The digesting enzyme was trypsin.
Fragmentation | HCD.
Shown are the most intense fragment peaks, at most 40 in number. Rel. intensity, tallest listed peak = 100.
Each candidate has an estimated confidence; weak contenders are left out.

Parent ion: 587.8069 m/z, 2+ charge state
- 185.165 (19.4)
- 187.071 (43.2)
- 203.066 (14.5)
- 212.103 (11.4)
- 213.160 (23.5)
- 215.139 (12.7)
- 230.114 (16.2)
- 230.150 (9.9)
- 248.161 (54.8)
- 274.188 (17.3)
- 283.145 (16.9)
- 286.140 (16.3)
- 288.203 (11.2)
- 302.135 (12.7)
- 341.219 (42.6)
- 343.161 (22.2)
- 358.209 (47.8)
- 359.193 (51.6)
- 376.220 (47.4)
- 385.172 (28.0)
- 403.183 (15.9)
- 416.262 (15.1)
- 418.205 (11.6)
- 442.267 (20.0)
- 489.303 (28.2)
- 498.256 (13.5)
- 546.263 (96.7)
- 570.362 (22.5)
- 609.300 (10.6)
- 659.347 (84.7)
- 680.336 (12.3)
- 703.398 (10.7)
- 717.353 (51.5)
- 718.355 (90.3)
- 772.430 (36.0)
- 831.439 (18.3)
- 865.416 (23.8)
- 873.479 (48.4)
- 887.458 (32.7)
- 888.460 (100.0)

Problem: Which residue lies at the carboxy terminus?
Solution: R (arginine).

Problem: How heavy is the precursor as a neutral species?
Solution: 1173.599 Da, i.e. (m/z − 1.00728) × 2.

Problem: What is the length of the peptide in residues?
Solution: A total of 12 residues.

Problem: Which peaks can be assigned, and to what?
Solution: 203.066 (b2) | 302.135 (b3) | 385.172 (b4-18) | 403.183 (b4) | 418.205 (y4) | 498.256 (b5-18) | 546.263 (y6) | 659.347 (y7) | 772.430 (y8) | 873.479 (y9)

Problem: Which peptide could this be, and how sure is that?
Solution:
  SDVTLIGAGGER (prob. 99%)
Probably mixed in: DAVGIGEDQLR, charge 2, m/z 586.80; its peaks: 187.071 (b2) | 286.140 (b3) | 288.203 (y2) | 343.161 (b4) | 416.262 (y3) | 717.353 (y6) | 887.458 (y8)